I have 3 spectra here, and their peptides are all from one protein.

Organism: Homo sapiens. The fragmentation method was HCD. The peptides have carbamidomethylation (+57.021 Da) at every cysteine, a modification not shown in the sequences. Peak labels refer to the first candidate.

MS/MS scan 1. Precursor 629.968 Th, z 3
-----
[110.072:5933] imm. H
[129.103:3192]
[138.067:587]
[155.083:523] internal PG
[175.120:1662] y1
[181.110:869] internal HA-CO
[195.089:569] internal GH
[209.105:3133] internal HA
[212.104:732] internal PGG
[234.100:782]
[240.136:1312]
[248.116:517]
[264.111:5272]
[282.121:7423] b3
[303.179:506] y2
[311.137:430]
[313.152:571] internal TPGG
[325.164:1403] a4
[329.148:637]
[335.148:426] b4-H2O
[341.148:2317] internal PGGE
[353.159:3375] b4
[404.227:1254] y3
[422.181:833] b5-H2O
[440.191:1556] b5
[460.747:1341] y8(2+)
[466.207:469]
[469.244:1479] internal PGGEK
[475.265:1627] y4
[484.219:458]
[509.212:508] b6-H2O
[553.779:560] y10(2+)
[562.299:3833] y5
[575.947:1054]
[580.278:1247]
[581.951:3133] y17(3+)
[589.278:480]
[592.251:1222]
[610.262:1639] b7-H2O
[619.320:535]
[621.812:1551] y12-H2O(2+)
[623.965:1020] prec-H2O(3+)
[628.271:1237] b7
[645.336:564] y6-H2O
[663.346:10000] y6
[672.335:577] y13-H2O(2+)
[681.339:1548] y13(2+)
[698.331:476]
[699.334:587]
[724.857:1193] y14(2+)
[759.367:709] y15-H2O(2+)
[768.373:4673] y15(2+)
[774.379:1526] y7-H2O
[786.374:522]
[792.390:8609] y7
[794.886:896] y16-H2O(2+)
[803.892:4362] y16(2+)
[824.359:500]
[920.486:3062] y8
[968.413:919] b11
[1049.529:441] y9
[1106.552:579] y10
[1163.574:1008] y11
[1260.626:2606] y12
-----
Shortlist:
  SGHASSTPGGEKETSATQR, 0.99

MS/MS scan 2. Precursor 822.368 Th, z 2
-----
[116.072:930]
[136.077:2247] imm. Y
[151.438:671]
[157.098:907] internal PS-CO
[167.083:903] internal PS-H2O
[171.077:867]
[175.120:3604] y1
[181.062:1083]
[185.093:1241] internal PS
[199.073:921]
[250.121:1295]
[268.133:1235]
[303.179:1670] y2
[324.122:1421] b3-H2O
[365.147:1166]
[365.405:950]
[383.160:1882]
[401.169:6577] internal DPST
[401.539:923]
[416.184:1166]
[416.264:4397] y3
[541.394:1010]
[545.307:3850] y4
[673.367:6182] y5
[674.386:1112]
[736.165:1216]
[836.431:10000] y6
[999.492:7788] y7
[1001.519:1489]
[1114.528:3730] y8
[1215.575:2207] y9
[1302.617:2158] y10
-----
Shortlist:
  EDPSTDYYQELQR, 0.99

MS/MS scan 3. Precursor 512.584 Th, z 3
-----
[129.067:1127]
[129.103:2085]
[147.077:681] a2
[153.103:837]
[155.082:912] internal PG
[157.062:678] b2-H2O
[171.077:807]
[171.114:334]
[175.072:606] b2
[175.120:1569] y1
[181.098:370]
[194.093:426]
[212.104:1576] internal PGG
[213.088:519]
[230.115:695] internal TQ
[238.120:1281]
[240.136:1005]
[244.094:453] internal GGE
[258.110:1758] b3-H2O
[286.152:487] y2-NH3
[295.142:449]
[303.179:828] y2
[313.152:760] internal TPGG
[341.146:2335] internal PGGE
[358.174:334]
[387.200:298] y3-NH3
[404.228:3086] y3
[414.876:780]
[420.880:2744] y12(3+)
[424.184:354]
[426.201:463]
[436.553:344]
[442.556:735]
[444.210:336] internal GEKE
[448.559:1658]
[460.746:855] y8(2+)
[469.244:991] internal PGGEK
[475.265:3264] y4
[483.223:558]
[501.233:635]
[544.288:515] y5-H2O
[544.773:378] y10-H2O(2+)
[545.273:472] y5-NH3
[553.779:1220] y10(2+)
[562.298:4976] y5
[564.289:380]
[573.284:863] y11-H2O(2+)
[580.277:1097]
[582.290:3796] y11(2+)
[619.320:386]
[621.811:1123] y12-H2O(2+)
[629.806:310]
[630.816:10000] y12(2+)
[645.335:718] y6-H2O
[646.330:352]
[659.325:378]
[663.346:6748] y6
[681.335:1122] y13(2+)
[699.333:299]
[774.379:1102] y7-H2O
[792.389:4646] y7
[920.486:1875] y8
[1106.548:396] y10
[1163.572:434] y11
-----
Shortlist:
  SSTPGGEKETSATQR, 0.99

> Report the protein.
Mucin-1 (MUC1, P15941).

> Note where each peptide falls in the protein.
SGHASSTPGGEKETSATQR (24-42), SSTPGGEKETSATQR (28-42), EDPSTDYYQELQR (1059-1071).

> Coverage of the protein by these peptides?
covered=32; length=1255 residues; coverage=3%